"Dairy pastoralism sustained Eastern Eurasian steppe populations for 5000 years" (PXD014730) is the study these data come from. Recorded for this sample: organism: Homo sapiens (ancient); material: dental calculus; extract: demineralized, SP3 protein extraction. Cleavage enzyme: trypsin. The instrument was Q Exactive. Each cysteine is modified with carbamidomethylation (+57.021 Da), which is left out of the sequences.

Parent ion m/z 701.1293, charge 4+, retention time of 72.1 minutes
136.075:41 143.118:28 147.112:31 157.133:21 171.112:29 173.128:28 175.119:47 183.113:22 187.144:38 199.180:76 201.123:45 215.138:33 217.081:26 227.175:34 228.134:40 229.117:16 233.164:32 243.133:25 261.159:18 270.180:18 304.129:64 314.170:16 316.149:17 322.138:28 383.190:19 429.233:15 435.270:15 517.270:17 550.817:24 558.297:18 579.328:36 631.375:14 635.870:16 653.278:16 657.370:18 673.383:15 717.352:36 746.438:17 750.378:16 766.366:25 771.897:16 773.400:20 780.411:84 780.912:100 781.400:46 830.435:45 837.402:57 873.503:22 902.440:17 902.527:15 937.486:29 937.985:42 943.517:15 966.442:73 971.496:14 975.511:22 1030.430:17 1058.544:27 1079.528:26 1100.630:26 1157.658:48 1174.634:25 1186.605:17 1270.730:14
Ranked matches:
1. AGVADPNRPTGSFLFLGPTGVGKTELAK with an M+1 precursor (0.50)
2. AGVADPN[Deamidated]RPTGSFLFLGPTGVGKTELAK (0.25)
The extra dalton could be deamidation or an isotope peak.
Identified fragments, assuming the first: 147.11: y1 | 746.44: y7 | 902.53: y9 | 1100.63: y11 | 550.82: y11^2 | 1157.66: y12 | 579.33: y12^2 | 1270.73: y13 | 635.87: y13^2 | 228.13: b3 | 781.40: b8 | 201.12: y2-NH3